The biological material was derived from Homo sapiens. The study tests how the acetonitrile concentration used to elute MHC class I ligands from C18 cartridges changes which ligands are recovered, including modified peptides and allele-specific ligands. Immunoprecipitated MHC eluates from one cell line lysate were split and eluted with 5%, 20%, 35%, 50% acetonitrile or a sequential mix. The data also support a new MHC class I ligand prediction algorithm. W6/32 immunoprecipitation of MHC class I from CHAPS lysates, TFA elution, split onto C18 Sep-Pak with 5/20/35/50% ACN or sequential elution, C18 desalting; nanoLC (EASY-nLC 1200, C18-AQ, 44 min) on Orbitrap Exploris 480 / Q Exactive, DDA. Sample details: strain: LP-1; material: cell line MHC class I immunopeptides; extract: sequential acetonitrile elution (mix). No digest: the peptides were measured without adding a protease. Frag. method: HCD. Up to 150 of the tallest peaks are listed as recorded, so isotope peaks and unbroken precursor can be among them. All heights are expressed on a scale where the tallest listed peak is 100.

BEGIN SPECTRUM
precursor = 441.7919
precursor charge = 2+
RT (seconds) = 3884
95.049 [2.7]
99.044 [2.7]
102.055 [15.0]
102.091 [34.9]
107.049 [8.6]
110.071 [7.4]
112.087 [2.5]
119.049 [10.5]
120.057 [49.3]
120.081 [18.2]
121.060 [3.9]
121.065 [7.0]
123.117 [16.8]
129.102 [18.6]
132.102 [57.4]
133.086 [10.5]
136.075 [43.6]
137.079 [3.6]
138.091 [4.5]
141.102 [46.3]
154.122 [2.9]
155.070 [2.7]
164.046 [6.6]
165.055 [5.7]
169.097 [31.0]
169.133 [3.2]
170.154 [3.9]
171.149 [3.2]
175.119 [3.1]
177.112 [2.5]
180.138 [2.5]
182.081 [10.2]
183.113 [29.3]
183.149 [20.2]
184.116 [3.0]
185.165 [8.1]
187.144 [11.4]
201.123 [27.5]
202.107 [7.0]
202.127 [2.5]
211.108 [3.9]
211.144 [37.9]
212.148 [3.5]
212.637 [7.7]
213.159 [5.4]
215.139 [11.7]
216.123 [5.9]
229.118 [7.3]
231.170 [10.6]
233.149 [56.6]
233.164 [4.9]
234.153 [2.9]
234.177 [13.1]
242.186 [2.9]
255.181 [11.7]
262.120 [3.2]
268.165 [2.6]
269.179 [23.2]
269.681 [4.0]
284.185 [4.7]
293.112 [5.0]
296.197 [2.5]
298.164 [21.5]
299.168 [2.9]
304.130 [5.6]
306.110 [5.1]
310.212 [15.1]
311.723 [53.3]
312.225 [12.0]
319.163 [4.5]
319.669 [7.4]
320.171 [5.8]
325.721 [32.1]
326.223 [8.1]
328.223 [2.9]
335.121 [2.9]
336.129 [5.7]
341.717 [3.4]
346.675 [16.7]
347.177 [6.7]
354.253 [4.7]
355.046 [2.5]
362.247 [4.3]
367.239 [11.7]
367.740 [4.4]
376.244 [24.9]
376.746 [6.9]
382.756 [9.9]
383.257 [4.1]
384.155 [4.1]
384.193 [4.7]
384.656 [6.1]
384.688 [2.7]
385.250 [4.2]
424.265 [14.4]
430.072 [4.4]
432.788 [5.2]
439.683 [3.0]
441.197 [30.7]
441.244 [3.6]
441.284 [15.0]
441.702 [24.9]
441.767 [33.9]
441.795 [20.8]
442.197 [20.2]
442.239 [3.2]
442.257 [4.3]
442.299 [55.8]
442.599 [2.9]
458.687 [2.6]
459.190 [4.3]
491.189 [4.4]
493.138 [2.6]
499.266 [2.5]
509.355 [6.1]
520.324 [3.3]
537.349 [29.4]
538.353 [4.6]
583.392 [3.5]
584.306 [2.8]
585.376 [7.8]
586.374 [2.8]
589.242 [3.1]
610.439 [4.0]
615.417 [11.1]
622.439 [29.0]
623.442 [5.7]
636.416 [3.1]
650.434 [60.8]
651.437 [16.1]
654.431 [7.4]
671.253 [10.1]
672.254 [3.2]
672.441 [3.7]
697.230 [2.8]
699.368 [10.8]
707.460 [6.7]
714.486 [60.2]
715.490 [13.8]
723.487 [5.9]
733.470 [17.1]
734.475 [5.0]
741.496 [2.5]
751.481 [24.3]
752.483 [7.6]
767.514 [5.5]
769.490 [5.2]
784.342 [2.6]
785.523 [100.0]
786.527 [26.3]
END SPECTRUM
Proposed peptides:
1) PAVRLITL: 99%
Modifications: none
Chemical formula: C41H75N11O10
Mass error: -0.7 ppm
Explained intensity: 43%
Taxon: Homo sapiens
Order not fixed by the main ion series: none
Peak annotations: imm(R-NH3) at 112.087; y1 at 132.102; a2 at 141.102; b2 at 169.097; b4++ at 212.637; y2-H2O at 215.139; y2 at 233.149; y2 M+1 at 234.153; b3 at 268.165; b5++ at 269.179; b5++ M+1 at 269.681; b6++ at 325.721; b6++ M+1 at 326.223; y3-H2O at 328.223; b7-H2O++ at 367.239; b7-H2O++ M+1 at 367.740; b7++ at 376.244; b7++ M+1 at 376.746; b4 at 424.265; p-H2O++ at 432.788; p++ at 441.795; a5 at 509.355; b5-NH3 at 520.324; b5 at 537.349; b5 M+1 at 538.353; y5 at 615.417; a6 at 622.439; a6 M+1 at 623.442; b6 at 650.434; b6 M+1 at 651.437; y6 at 714.486; y6 M+1 at 715.490; a7 at 723.487; b7-H2O at 733.470; b7-H2O M+1 at 734.475; b7 at 751.481; b7 M+1 at 752.483; y7-H2O at 767.514; y7 at 785.523; y7 M+1 at 786.527